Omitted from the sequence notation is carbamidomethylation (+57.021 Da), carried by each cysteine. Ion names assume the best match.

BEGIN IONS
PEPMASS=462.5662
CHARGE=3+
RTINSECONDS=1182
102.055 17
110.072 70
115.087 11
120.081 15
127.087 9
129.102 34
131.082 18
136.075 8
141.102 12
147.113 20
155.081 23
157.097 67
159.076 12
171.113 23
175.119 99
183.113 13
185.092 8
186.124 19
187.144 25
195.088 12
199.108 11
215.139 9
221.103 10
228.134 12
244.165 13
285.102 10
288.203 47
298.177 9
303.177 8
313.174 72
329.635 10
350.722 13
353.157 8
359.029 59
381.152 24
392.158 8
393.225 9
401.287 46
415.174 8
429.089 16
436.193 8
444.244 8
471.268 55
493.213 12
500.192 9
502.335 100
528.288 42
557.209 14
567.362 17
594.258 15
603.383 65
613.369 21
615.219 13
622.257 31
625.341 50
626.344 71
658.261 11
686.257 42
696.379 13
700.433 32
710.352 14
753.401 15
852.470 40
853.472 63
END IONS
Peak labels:
* 102.055 = Imm-E
* 110.072 = Imm-H
* 131.082 = a2
* 159.076 = b2
* 175.119 = y1
* 288.203 = y2
* 350.722 = y6^2+
* 381.152 = internal HGGE
* 392.158 = b8^2+
* 401.287 = y3
* 436.193 = b5-CH4SO
* 493.213 = b6-CH4SO
* 500.192 = b5
* 502.335 = y4
* 557.209 = b6
* 603.383 = y5
* 622.257 = b7-CH4SO
* 658.261 = a7
* 686.257 = b7
* 700.433 = y6
First choice: ASM(ox)HGGEPTTIIR
Estimated confidence: 0.99
PTMs: oxidation on M3; Molecular formula: C57H96N18O20S; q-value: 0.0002

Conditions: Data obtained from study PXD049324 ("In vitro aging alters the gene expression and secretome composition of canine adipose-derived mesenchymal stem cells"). Species sampled: Canis lupus familiaris. Conditions of this sample: strain: adipose-derived mesenchymal stem cells; material: secretome (conditioned culture medium); health: healthy donor; medium: serum-free DMEM low glucose, 48 h; extract: TCA/deoxycholate protein precipitation, trypsin digest. Proteolysis: trypsin. The peptides were measured on Q Exactive Plus.